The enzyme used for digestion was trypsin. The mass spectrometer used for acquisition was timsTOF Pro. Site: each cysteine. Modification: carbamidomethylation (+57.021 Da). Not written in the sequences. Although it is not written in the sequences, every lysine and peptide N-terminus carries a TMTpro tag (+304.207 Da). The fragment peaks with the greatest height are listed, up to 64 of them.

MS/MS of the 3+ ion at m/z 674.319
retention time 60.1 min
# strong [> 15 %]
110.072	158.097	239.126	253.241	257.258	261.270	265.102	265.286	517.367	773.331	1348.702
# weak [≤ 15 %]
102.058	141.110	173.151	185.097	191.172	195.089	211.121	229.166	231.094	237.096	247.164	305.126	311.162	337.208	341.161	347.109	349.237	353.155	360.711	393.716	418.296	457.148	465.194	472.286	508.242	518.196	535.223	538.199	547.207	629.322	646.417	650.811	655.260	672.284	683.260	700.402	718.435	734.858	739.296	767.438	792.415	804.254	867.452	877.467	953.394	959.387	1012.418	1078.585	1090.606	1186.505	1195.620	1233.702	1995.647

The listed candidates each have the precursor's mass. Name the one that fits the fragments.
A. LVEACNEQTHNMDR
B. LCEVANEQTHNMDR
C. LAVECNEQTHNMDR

LVEACNEQTHNMDR, listed as A. Totals of matched b and y ions: 7 for A, 5 for B and 5 for C.

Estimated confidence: 0.99
Ions assigned: immonium H (110.072), b2+ (517.367), y6+ (773.331), y5+ (672.284), b3+ (646.417), b1+ (418.296), y4+ (535.223), y5-NH3+ (655.260), y8-H2O+ (1012.418), b10-H2O++ (734.858), b5+ (877.467), y4-NH3+ (518.196)